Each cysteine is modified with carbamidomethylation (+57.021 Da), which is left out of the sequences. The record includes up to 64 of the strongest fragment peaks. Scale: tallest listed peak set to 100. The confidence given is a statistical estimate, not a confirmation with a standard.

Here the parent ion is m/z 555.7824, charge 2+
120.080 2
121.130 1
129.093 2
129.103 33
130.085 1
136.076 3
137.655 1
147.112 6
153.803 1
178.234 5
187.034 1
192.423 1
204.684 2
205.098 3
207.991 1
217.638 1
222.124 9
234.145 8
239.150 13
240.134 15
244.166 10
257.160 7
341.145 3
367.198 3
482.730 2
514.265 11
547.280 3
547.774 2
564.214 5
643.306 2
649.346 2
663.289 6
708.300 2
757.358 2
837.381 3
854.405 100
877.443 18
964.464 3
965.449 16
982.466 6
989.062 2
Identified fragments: y1 = 147.112 | y3 = 367.198 | y4 = 514.265 | y5 = 643.306 | y6 = 757.358 | y7 = 854.405 | y8 = 982.466 | b2 = 257.160 | b8 = 964.464 | b8^2+ = 482.730 | y1-H2O = 129.103 | y1-NH3 = 130.085 | y7-NH3 = 837.381 | y8-NH3 = 965.449 | b2-H2O = 239.150 | b2-NH3 = 240.134 | precursor-NH3^2+ = 547.280 | int(FG) = 205.098 | int(PNE) = 341.145 | int(PNEFGY) = 708.300 | Imm-F = 120.080 | Imm-Y = 136.076
Plausible peptides:
* KQPNEFGYK (prob. 99%)
Elemental formula: C51H75N13O15; Calculated mass: 1109.5506 Da; Mass error: -0.3 ppm; Share of listed intensity explained: 75%; Cleavages seen: 7 of 8; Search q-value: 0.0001; Measured neutral mass: 1109.550 Da; Residues whose order the peaks leave open: G7-Y8

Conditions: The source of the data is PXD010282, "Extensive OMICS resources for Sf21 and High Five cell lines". Organisms in this study: Spodoptera frugiperda and Trichoplusia ni. Sample conditions: strain: High Five; material: cells; extract: tryptic peptides, high pH reversed-phase prefractionated; method: MaxQuant Andromeda peak list, HCD FTMS. Digested with trypsin. Charge deconvolution was applied to those fragments whose charge was readable.